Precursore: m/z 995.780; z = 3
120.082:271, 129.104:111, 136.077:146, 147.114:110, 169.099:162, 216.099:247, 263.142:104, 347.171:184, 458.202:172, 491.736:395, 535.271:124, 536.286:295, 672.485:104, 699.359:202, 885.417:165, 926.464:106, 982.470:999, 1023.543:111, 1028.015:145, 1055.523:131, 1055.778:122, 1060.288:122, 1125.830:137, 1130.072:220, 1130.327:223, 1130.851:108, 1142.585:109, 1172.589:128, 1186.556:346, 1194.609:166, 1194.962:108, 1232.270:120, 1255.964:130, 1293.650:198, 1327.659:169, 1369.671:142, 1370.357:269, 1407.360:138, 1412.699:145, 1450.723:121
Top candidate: VYTPSDLEGMDYAEDLGFPGEYPYTR
Certainty: weak, 60%
Other contenders: none
Fragment assignments: 120.082 = imm F; 136.077 = imm Y; 263.142 = b2; 491.736 = y8^2; 536.286 = y4; 699.359 = y5; 885.417 = y7; 982.470 = y8; 1186.556 = y10

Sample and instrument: The sample originates from Acididesulfobacillus acetoxydans. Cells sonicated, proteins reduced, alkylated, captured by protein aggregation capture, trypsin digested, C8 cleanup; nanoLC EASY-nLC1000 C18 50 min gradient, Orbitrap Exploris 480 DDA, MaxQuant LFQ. Recorded for this sample: strain: DSM 29876; material: cells; medium: anoxic basal medium with glycerol and yeast extract; time: mid-exponential phase; treatment: nitrate as electron acceptor (20 mM nitrate). The digest was prepared with trypsin. MS2 spectra: HCD, acquired on Orbitrap Exploris 480.